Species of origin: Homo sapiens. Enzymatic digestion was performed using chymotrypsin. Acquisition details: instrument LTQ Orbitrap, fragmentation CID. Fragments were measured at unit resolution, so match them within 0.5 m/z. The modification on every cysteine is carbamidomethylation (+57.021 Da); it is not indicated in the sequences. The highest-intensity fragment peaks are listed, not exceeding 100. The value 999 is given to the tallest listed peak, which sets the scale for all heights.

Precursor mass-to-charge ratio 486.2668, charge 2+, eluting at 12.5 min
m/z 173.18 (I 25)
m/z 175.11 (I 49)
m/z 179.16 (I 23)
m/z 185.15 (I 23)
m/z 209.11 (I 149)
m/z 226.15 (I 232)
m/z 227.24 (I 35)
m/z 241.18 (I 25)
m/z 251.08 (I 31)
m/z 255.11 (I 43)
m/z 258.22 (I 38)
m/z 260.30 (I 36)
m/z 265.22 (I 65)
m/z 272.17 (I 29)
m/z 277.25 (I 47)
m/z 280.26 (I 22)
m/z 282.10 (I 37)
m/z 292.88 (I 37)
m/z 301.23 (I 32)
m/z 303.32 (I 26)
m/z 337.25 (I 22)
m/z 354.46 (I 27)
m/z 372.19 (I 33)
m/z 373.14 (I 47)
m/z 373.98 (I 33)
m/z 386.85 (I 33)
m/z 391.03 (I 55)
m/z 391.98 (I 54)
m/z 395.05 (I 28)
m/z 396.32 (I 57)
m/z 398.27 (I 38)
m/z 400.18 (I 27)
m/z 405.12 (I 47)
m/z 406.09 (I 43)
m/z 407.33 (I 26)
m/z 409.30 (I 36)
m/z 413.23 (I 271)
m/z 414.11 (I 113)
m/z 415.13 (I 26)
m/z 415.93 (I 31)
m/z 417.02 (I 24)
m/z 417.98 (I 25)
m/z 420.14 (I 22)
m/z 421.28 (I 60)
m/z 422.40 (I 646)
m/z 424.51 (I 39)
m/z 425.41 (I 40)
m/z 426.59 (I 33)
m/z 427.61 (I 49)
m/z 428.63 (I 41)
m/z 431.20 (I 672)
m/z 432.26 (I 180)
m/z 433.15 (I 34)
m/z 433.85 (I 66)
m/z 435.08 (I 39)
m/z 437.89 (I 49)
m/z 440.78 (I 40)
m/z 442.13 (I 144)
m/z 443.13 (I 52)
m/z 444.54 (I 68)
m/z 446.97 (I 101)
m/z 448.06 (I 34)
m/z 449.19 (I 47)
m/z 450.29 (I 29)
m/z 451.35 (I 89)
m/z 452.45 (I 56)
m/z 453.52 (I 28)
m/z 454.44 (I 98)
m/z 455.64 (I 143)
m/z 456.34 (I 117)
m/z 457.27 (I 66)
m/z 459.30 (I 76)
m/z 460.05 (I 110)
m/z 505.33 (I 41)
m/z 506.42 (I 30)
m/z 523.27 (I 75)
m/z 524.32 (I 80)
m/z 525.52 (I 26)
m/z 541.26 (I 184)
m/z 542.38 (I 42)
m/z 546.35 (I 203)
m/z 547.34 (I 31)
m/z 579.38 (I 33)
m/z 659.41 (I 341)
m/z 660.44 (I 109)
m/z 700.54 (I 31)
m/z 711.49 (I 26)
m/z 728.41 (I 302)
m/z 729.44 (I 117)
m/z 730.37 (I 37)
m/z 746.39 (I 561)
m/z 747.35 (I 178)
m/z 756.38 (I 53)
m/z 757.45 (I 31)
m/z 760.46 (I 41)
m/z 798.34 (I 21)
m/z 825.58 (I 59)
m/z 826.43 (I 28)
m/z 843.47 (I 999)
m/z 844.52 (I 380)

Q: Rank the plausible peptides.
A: KPSLDQQR (confident, 99%)

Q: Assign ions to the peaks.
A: 843.47 y7 | 431.20 y3 | 422.40 y7++ | 746.39 y6 | 844.52 y7 isotope | 659.41 y5 | 413.23 y3-H2O | 226.15 b2 | 546.35 y4 | 541.26 b5 | 432.26 y3 isotope | 747.35 y6 isotope | 209.11 b2-NH3 | 660.44 y5 isotope | 524.32 b5-NH3 | 523.27 b5-H2O | 175.11 y1 | 542.38 b5 isotope | 547.34 y4 isotope

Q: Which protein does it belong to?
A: Inter-alpha-trypsin inhibitor heavy chain H3 (ITIH3, Q06033), residues 227 to 234.

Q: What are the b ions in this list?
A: b2 and b5.

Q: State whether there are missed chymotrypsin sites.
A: No cut occurred after L4, so the count is 1.

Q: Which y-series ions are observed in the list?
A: y1, y3, y4, y5, y6 and y7.